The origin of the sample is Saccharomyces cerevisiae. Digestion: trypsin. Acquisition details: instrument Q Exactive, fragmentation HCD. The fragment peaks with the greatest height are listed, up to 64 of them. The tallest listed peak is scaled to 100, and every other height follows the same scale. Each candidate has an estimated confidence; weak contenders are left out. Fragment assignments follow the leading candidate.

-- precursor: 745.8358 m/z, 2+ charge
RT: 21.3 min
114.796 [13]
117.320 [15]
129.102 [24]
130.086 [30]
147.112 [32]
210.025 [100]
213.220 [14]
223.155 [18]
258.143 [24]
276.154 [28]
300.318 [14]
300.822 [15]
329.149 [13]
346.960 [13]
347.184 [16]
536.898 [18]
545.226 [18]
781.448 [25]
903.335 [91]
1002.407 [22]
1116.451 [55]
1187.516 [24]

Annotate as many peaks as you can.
{"129.102": "y(1)-18", "130.086": "y(1)-17", "147.112": "y(1)", "258.143": "y(2)-18", "276.154": "y(2)", "545.226": "b(5)", "903.335": "b(8)", "1002.407": "b(9)", "1116.451": "b(10)"}

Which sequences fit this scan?
RSGEDDQDVNVEK (very strong, 99%)

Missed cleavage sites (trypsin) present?
After R1; 1 in total.

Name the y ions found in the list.
y1 and y2.

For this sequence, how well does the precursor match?
Calculated m/z: 745.8395; error: -5.0 ppm.